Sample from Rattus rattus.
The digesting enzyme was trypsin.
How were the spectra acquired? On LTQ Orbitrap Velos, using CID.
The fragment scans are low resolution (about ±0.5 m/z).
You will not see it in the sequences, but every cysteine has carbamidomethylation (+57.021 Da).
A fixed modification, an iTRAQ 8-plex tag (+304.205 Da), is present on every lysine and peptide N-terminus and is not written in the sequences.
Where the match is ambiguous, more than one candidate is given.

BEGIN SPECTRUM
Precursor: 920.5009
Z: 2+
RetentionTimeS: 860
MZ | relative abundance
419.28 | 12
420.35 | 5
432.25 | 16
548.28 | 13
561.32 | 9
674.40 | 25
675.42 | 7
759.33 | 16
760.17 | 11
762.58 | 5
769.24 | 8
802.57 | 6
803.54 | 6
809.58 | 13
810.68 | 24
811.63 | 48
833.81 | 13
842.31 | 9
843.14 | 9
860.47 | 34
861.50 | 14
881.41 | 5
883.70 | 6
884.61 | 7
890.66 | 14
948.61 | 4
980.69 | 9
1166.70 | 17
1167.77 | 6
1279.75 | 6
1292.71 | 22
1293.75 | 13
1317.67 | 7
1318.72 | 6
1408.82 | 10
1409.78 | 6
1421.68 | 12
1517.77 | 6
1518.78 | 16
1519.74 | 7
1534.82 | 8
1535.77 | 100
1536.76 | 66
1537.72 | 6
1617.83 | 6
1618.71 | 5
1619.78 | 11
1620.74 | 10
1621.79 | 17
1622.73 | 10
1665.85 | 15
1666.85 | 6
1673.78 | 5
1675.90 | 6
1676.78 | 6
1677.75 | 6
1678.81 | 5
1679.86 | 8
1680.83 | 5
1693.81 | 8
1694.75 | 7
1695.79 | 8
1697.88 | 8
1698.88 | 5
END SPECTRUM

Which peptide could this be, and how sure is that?
1) NEKGEIEQER	0.99

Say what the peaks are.
- 419.28: b1
- 432.25: y3
- 548.28: b2
- 561.32: y4
- 674.40: y5
- 675.42: y5 M+1
- 842.31: y7-H2O
- 860.47: y7
- 861.50: y7 M+1
- 980.69: b3
- 1166.70: b5
- 1167.77: b5 M+1
- 1279.75: b6
- 1292.71: y8
- 1293.75: y8 M+1
- 1408.82: b7
- 1409.78: b7 M+1
- 1421.68: y9
- 1518.78: b8-H2O
- 1665.85: b9
- 1666.85: b9 M+1

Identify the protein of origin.
Plasma membrane calcium-transporting ATPase 2 (Atp2b2, P11506, Rattus norvegicus), residues 768 to 777 (other genes whose proteins hold it: 2).

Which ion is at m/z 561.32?
At m/z 561.32: y4, corresponding to the last 4 residues (EQER), charge 1+.

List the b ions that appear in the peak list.
b1, b2, b3, b5, b6, b7 and b9.